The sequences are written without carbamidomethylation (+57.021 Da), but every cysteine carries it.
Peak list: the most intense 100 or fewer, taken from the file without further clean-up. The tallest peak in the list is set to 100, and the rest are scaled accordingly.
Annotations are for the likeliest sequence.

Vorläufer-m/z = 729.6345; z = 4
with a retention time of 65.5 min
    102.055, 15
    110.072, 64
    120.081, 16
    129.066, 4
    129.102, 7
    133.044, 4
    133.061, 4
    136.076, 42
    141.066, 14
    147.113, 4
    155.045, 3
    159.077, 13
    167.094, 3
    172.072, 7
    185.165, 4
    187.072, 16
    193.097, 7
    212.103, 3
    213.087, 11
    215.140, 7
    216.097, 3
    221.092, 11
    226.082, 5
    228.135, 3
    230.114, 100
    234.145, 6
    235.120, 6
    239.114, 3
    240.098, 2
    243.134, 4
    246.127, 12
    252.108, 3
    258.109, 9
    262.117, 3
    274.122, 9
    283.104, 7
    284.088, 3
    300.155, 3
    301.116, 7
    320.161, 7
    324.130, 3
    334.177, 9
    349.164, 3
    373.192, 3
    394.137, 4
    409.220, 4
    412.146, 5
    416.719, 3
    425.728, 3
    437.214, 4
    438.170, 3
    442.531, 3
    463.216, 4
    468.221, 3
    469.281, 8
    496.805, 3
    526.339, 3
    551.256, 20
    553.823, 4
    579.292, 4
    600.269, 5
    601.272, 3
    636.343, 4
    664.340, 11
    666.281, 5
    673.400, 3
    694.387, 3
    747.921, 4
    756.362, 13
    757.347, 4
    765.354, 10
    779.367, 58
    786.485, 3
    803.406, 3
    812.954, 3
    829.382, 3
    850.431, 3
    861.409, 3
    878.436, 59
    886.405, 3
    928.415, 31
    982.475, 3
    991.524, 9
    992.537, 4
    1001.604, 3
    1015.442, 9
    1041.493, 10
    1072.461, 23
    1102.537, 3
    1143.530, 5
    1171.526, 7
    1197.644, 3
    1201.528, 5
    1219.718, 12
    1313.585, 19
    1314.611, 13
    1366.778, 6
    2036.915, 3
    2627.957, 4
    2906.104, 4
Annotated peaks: immonium E at 102.055, y1-18 at 129.102, y1 at 147.113, b2 at 216.097, y4 at 551.256, y5 at 664.340, y6 at 779.367
Hits:
  TNLAMLIPTLPGWKVETVGDDIAWM[Oxidation]K [very low, 30%]
  TNLAMLIPTIPGWKVETVGDDIAWM[Oxidation]K [very low, 30%]
I/L variants: identical fragment masses.
Measured neutral mass: 2914.509 Da

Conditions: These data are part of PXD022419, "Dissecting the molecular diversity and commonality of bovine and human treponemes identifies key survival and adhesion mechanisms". Experimental condition: material: cell pellet. Protein cleavage by trypsin. Note that the instrument was Q Exactive.